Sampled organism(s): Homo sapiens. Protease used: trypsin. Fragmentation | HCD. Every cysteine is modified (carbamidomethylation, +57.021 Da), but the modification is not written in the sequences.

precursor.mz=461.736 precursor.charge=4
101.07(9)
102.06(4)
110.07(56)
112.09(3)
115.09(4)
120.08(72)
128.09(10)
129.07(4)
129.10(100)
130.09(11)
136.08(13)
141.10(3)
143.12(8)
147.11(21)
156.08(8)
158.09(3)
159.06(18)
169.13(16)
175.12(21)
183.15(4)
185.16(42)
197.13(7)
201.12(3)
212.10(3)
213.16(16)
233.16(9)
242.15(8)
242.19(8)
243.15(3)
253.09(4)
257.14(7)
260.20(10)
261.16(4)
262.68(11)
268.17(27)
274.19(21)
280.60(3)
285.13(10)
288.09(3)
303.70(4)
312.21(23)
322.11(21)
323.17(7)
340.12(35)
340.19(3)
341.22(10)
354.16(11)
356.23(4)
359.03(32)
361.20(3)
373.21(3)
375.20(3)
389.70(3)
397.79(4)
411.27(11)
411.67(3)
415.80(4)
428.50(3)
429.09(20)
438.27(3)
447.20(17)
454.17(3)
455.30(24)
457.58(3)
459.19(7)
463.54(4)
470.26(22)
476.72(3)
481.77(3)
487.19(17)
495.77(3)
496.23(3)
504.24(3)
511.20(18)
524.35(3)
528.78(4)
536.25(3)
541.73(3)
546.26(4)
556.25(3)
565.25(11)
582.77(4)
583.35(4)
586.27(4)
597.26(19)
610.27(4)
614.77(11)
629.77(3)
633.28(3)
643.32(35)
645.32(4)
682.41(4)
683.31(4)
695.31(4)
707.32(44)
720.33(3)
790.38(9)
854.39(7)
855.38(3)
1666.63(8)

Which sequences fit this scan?
  VIKNPVSDHFPVGCM(+15.99)K | confident

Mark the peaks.
y(1) 147.11; y(3) 454.17; y(4) 511.20; y(5) 610.27; y(6) 707.32; y(6)^2 354.16; y(7) 854.39; y(8)^2 496.23; y(10)^2 597.26; y(12)^2 695.31; b(2) 213.16; b(4) 455.30; b(9)^2 495.77; y(1)-H2O 129.10; y(1)-NH3 130.09; y(4)-CH4SO 447.20; y(6)-CH4SO 643.32; b(4)-NH3 438.27; b(5)-NH3^2 268.17; a(2) 185.16; int(SDH-H2O) 322.11; int(SDH) 340.12; int(IKN) 356.23; int(SDHF) 487.19; int(PVSDH) 536.25; Imm-H 110.07; Imm-F 120.08

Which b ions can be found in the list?
b2, b4 and b9.

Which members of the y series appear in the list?
y1, y3, y4, y5, y6, y7, y8, y10 and y12.